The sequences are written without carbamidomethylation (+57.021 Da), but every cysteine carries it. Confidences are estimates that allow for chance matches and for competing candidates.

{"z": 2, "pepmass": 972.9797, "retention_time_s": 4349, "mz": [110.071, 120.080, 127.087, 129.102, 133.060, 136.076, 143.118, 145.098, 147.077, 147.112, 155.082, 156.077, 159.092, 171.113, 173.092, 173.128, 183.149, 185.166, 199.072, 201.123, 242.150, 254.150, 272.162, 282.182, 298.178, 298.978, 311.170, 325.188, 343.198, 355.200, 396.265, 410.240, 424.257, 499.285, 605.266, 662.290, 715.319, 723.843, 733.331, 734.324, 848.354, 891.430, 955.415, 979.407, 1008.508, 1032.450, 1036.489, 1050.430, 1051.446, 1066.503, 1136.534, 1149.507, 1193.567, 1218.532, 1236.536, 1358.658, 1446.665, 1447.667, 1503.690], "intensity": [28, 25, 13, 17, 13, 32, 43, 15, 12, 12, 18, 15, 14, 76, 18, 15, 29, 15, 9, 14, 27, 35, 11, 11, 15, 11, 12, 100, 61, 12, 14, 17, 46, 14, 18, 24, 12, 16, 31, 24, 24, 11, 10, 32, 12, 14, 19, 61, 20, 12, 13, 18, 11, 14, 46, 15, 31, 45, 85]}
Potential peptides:
1) AVATVGPISVAMDAGHSSFQ	very strong
Modified residues: none
Molecular formula: C84H133N23O28S
Monoisotopic mass: 1943.9411 Da
Precursor mass error: +1.9 ppm
Share of listed intensity explained: 73%
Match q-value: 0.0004
Protein's organism: Homo sapiens
Termini: one end was not made by the enzyme
Assigned peaks: 110.071 [imm H]; 120.080 [imm F]; 127.087 [int GP-CO]; 143.118 [a2]; 145.098 [int AT-CO]; 147.077 [y1]; 155.082 [int GP]; 171.113 [b2]; 173.092 [int AT]; 173.128 [int TV-CO]; 201.123 [int TV]; 242.150 [b3]; 254.150 [int VGP]; 272.162 [int VAT]; 298.178 [int PIS]; 325.188 [b4-H2O]; 343.198 [b4]; 355.200 [int TVGP]; 424.257 [b5-H2O]; 499.285 [b6]; 605.266 [y5]; 662.290 [y6]; 715.319 [y7-H2O]; 723.843 [y14(2+)]; 733.331 [y7]; 848.354 [y8]; 979.407 [y9]; 1050.430 [y10]; 1149.507 [y11]; 1218.532 [y12-H2O]; 1236.536 [y12]; 1446.665 [y14]; 1447.667 [y14 M+1]; 1503.690 [y15]

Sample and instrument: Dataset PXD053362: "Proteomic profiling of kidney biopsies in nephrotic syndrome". The sample under study is from Homo sapiens. Kidney biopsies from children and adults with idiopathic nephrotic syndrome, classified as minimal change disease or focal segmental glomerulosclerosis across three age groups, were laser-microdissected into glomeruli and tubulointerstitium and analysed by label-free proteomics. The aim was to find proteomic patterns related to histological pattern and age. Conditions of this sample: material: laser-microdissected kidney biopsy tissue (FFPE); clinical group: idiopathic nephrotic syndrome. The peptides come from proteins digested with trypsin. Fragmentation: HCD; instrument: Orbitrap Exploris 480.